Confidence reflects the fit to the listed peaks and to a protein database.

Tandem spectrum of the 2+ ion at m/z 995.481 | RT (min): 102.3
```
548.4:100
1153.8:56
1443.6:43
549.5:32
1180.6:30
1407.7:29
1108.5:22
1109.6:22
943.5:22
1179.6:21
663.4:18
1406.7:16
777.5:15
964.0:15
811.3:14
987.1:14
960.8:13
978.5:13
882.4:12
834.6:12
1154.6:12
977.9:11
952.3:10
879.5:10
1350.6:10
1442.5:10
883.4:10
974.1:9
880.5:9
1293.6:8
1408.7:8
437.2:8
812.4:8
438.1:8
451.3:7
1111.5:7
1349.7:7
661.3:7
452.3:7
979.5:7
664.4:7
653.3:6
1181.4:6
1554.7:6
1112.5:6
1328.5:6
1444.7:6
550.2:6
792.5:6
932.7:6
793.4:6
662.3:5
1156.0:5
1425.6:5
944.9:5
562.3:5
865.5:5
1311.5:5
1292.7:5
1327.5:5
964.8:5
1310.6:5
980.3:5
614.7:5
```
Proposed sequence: C(cam)YLFGGLANDSEDPK(tmtpro)
Match probability: 99%
Intensity explained: 48%; Cleavages seen: 11 of 14; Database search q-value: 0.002; Protein's organism: Homo sapiens; Observed mass: 1988.947 Da; Order not shown by the fragments: C1-L3, N9-D10
Annotation:
437.2 → b3
451.3 → y1
548.4 → y2
549.5 → y2 isotope
663.4 → y3
664.4 → y3 isotope
777.5 → y12^2
792.5 → y4
811.3 → b7
812.4 → b7 isotope
879.5 → y5
882.4 → b8
978.5 → b9-18
1108.5 → y7
1111.5 → b10
1112.5 → b10 isotope
1179.6 → y8
1180.6 → b11-18
1181.4 → b11-18 isotope
1292.7 → y9
1310.6 → b12-17
1327.5 → b12
1349.7 → y10
1406.7 → y11
1425.6 → b13-17
1442.5 → b13

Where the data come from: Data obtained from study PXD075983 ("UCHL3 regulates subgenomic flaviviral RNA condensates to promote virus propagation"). Sample source (organism): Homo sapiens. Experimental condition: strain: HEK293; material: streptavidin pulldown of cell lysate; extract: biotinylated proteins (BASU proximity labelling, streptavidin enrichment); mixed conditions: ZIKV sfRNA-BoxB or control RNA motif, Zika virus or mock infection. Proteins were proteolysed with trypsin. Recorded with CID fragmentation (instrument: Q Exactive HF). Fragments were measured at unit resolution, so match them within 0.5 m/z.